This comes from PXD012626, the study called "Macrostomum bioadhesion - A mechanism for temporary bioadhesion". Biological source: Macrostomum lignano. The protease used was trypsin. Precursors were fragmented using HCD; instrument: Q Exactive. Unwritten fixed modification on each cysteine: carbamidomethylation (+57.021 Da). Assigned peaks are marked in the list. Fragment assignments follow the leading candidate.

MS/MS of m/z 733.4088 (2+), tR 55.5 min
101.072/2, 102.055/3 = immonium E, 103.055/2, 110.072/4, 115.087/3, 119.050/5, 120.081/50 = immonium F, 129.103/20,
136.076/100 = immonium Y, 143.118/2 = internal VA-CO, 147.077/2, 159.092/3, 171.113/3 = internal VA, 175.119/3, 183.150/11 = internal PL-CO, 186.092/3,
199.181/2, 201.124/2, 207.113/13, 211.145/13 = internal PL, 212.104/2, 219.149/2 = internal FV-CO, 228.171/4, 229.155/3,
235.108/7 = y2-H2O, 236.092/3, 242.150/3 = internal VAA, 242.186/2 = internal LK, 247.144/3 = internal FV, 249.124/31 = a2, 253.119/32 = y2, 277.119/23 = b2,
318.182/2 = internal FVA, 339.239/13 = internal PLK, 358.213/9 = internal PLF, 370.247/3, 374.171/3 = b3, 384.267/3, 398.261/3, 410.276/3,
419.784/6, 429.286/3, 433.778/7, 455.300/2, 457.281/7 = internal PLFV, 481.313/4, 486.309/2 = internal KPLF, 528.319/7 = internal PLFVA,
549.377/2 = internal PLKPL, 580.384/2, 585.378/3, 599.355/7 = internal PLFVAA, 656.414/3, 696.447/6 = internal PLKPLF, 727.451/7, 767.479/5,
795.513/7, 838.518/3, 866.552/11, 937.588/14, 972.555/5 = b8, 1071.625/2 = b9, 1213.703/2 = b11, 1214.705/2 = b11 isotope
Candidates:
- FEPLKPLFVAAYA (prob. 45%)